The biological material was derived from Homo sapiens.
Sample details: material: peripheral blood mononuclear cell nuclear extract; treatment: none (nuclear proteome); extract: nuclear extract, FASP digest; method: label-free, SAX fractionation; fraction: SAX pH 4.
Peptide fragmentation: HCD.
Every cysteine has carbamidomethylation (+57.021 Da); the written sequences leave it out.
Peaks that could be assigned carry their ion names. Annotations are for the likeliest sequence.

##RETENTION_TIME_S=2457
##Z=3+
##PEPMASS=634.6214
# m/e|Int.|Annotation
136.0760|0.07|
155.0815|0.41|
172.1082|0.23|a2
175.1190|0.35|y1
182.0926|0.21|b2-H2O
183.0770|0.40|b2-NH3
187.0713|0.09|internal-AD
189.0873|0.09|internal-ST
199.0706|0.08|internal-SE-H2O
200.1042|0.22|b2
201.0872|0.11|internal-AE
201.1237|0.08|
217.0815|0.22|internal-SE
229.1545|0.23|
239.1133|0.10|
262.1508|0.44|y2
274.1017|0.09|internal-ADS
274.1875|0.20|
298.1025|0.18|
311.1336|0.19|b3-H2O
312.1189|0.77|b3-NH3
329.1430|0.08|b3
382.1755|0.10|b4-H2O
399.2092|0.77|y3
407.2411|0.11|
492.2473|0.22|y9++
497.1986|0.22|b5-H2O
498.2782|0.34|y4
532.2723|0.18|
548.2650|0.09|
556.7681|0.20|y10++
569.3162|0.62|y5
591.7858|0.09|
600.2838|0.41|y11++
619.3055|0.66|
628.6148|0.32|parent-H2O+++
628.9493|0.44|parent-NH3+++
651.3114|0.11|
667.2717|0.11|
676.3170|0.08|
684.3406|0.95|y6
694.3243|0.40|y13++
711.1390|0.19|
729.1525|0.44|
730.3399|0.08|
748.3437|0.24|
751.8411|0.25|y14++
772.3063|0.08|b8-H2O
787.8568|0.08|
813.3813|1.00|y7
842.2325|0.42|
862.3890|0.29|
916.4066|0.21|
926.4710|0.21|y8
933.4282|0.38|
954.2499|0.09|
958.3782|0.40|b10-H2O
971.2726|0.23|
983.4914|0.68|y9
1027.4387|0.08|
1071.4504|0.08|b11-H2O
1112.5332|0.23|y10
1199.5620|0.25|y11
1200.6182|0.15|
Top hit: QAEADSTSEGLEDAVHSR
Confidence: 0.99
Could also be: none in contention
PTMs: none; Calculated monoisotopic mass: 1900.8399 Da; Mass error: +1.3 ppm; Intensity explained: 68%; Bond coverage: 15 of 17; Protein: Inverted formin-2 (INF2, Q27J81); Protein positions: 1142-1159; Organism: Homo sapiens; Order taken from the database: Q1-A2, S6-T7